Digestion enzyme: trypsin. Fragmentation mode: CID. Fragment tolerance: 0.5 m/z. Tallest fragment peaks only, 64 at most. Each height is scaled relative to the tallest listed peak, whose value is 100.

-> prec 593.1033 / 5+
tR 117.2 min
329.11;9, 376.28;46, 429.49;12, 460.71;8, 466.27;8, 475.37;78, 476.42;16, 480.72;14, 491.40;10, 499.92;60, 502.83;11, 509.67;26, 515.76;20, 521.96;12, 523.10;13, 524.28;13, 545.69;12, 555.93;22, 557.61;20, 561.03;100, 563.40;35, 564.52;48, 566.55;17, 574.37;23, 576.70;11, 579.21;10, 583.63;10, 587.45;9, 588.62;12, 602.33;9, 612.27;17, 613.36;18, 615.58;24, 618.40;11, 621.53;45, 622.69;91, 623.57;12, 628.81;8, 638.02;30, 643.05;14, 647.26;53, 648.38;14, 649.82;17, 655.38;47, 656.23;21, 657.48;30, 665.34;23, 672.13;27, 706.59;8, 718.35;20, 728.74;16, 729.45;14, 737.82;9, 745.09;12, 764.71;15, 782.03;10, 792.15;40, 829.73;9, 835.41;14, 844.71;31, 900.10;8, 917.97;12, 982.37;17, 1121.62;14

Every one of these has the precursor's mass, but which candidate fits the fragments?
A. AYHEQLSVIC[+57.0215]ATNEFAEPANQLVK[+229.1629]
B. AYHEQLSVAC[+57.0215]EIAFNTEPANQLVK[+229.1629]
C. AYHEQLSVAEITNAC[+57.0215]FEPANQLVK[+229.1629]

Answer: C
Match counts for b and y ions: 10 for A, 11 for B and 16 for C.

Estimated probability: 99%
Fragment matches: y1 at 376.28, y2 at 475.37, y3 at 588.62, y7(2+) at 499.92, y9(2+) at 638.02, b11(2+) at 621.53, b12(2+) at 672.13, b14(2+) at 764.71, b15(2+) at 844.71, y8(2+) or b10(2+) at 564.52, b16(2+) or y14(2+) at 917.97, y2 M+1 at 476.42